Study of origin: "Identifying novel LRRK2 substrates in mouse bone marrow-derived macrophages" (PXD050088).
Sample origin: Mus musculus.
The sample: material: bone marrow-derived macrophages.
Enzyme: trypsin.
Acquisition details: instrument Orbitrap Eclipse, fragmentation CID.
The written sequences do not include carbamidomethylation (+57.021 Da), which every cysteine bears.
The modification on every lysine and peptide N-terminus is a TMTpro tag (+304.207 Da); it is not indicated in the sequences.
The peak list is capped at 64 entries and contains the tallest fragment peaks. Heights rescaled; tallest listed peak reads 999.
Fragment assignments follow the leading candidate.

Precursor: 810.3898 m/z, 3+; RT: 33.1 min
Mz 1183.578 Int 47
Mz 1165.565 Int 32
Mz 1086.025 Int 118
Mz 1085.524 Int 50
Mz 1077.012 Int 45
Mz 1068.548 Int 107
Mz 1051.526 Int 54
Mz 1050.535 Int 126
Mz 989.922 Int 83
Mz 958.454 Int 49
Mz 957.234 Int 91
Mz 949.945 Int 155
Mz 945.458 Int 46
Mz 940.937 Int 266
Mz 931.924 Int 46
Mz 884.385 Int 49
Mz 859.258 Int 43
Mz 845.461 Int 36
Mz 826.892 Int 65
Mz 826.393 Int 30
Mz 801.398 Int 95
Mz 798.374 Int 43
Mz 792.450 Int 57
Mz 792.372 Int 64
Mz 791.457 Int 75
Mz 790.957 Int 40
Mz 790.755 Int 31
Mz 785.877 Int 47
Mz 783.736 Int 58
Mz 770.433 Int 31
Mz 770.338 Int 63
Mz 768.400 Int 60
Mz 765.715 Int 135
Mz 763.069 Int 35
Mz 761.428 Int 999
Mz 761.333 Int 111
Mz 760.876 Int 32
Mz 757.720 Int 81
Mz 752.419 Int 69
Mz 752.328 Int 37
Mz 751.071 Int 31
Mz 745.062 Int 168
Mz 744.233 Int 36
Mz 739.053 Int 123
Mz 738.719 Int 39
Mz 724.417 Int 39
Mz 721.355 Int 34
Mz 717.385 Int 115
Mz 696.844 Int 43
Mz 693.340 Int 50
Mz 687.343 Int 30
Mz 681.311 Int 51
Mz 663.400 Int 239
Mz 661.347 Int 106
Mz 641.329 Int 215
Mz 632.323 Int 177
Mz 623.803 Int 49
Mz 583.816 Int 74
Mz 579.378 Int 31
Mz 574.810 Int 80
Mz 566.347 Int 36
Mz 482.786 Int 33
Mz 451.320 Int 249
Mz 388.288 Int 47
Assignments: 940.937: b14-H3PO4++, 451.320: y1, 632.323: b8-H3PO4++, 1050.535: y7-H2O, 1068.548: y7, 989.922: b14++, 574.810: b7-H3PO4++, 1051.526: y7-NH3, 681.311: b8++, 623.803: b7++, 1183.578: y8, 696.844: b9-H3PO4++, 724.417: y4, 566.347: y2, 482.786: b5++, 760.876: b10-H3PO4++, 1165.565: y8-H2O
Hits:
* ERFARS(ph)DDEQSSADK, 99%
Formula: C85[13C]14H160N25[15N]4O39P; Error: -1.7 ppm; Share of listed intensity explained: 26%; Bond coverage: 6 of 14; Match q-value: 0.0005; From protein: Aryl hydrocarbon receptor nuclear translocator (Arnt, P53762)